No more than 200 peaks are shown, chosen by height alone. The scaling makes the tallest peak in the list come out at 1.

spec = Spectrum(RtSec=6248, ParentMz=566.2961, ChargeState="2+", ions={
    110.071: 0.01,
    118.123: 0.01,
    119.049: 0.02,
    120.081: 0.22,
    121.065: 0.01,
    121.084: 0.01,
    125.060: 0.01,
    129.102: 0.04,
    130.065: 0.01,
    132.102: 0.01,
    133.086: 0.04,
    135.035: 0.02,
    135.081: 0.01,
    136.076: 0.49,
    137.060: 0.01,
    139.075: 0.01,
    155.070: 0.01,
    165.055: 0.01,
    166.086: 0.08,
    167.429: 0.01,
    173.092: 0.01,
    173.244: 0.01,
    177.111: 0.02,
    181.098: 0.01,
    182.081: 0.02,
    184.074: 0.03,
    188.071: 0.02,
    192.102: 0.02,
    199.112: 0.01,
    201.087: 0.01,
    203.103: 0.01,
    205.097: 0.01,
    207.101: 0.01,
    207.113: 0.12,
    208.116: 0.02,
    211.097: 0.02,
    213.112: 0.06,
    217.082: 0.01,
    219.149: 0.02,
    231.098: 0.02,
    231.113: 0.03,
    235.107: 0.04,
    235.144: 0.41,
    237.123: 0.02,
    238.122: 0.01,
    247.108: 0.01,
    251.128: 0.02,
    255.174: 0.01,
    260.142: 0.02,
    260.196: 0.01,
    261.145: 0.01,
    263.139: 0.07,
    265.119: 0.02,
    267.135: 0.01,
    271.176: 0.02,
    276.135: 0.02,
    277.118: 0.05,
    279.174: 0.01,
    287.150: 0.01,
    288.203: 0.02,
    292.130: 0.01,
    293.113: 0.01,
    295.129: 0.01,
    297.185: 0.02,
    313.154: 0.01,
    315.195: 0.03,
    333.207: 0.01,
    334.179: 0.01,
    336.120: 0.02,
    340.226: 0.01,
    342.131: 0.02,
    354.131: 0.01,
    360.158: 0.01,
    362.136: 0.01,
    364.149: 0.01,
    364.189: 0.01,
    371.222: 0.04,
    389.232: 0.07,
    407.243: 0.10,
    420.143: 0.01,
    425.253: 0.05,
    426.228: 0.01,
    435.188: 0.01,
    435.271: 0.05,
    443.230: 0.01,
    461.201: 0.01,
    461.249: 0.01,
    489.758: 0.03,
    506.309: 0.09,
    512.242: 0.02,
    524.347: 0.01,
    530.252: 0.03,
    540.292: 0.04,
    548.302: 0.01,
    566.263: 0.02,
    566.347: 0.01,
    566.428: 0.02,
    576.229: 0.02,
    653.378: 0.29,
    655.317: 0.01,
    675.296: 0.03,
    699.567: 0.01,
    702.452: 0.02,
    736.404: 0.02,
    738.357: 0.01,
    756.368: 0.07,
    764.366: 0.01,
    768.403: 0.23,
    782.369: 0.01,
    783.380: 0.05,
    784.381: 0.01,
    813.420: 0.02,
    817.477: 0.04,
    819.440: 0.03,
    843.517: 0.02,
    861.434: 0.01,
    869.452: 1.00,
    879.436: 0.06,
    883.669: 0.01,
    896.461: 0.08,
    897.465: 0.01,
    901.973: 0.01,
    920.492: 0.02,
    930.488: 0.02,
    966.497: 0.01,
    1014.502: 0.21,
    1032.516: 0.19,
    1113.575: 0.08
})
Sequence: VYTDFAFRI (almost certain)
Mods: none; Molecular formula: C55H78N12O14; Calculated mass: 1130.5760 Da; Matched intensity: 59%; Cleavages seen: 8 of 8; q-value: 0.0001; From protein: Polynucleotide 5'-hydroxyl-kinase NOL9 (NOL9, Q5SY16); Position in protein: 499-507; Protein's organism: Homo sapiens; Precursor neutral mass: 1130.578 Da; Residues whose order the peaks leave open: none
Explained peaks: 120.081 -> imm F; 121.084 -> imm F isotope; 132.102 -> y(1); 136.076 -> imm Y; 217.082 -> internal TD; 235.144 -> a(2); 237.123 -> internal YT-CO; 247.108 -> internal YT-H2O; 263.139 -> b(2); 265.119 -> internal YT; 271.176 -> y(2)-NH3; 288.203 -> y(2); 364.149 -> internal TDF; 364.189 -> b(3); 426.228 -> y(7)-H2O++; 435.188 -> internal TDFA; 435.271 -> y(3); 461.201 -> b(4)-H2O; 506.309 -> y(4); 653.378 -> y(5); 768.403 -> y(6); 869.452 -> y(7); 1014.502 -> y(8)-H2O; 1032.516 -> y(8)

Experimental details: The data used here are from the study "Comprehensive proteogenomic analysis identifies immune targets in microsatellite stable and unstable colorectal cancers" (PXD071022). organism=Homo sapiens. Sample conditions: material: primary tumor tissue (sigmoid colon); clinical group: colon adenocarcinoma; extract: HLA class I peptides (W6/32 immunoprecipitation). A protease was not used on the sample before the peptides were measured. Tandem mass spectra were obtained on Orbitrap Ascend.